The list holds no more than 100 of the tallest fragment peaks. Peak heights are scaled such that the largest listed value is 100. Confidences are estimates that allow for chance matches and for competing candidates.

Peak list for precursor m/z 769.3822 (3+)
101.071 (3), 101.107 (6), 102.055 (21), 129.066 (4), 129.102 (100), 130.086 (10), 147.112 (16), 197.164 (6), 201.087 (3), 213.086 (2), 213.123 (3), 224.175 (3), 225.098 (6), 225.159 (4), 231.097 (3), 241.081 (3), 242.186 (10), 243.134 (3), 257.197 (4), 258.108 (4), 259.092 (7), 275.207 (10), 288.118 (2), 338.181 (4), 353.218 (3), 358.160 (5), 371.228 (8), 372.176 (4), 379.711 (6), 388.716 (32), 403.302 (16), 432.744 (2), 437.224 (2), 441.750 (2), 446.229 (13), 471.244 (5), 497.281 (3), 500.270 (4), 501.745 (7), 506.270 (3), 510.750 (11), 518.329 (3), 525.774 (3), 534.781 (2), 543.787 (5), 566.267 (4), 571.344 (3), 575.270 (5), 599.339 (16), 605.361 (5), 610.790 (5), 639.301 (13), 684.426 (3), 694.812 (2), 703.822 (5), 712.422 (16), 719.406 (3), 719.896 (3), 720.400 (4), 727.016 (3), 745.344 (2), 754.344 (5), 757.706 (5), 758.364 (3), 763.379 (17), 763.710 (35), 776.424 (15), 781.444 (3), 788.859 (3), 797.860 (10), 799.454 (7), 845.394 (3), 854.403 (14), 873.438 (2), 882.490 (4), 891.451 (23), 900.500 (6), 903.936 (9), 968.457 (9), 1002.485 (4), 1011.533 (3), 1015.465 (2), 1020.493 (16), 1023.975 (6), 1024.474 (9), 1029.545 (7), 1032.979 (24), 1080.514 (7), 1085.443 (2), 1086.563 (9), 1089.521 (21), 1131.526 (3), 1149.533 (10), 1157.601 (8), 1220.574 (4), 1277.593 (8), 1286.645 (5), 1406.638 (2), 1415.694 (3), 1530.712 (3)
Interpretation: KLEEVLSTEGAEEN(deam)GNSDKKK (0.99)
Modified residues: deamidation on N14 | Chemical formula: C95H160N26O40 | Calculated mass: 2305.1285 Da | Matched intensity: 94% | Protein match: Protein phosphatase 1G (PPM1G, O15355) | Location: 521-541
Assigned peaks:
- 101.07: internal GA-CO
- 101.11: a1
- 102.06: imm(E)
- 129.07: internal GA
- 129.10: y1-H2O
- 130.09: y1-NH3
- 147.11: y1
- 201.09: internal AE
- 213.09: internal TE-H2O
- 224.18: b2-H2O
- 225.16: b2-NH3
- 231.10: internal TE
- 241.08: internal EE-H2O
- 242.19: b2
- 243.13: internal LE
- 257.20: y2-H2O
- 258.11: internal EGA
- 259.09: internal EE
- 275.21: y2
- 288.12: internal TEG
- 353.22: b3-H2O
- 358.16: internal EEV
- 371.23: b3
- 372.18: internal LEE
- 379.71: y7-H2O++
- 388.72: y7++
- 403.30: y3
- 437.22: y8-H2O++
- 441.75: b8-H2O++
- 446.23: y8++
- 471.24: internal LEEV
- 500.27: b4
- 501.75: y9-H2O++
- 506.27: b9-H2O++
- 510.75: y9++
- 518.33: y4
- 534.78: b10-H2O++
- 543.79: b10++
- 566.27: y10-H2O++
- 571.34: a5
- 575.27: y10++
- 599.34: b5
- 605.36: y5
- 610.79: y11++
- 639.30: y12++
- 684.43: a6
- 694.81: y13-H2O++
- 703.82: y13++
- 712.42: b6
- 719.41: y6
- 745.34: y14-H2O++
- 754.34: y14++
- 763.38: parent-H2O+++
- 763.71: parent-NH3+++
- 776.42: y7
- 781.44: b7-H2O
- 788.86: y15-H2O++
- 797.86: y15++
- 799.45: b7
- 845.39: y16-H2O++
- 854.40: y16++
- 873.44: y8-H2O
- 882.49: b8-H2O
- 891.45: y8
- 900.50: b8
- 903.94: y17++
- 968.46: y18++
- 1002.49: y9-H2O
- 1011.53: b9-H2O
- 1020.49: y9
- 1023.98: y19-H2O++
- 1024.47: y19-NH3++
- 1029.55: b9
- 1032.98: y19++
- 1080.51: b20++
- 1086.56: b10
- 1089.52: y20++
- 1131.53: y10-H2O
- 1149.53: y10
- 1157.60: b11
- 1220.57: y11
- 1277.59: y12
- 1286.65: b12
- 1406.64: y13
- 1415.69: b13
- 1530.71: b14

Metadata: Sample from Homo sapiens. Sample details: method: strong cation exchange fractionation; extract: strong cation exchange peptide fraction; fraction: SCX fraction 5. The proteins were cleaved with trypsin. Note that fragmentation was by HCD.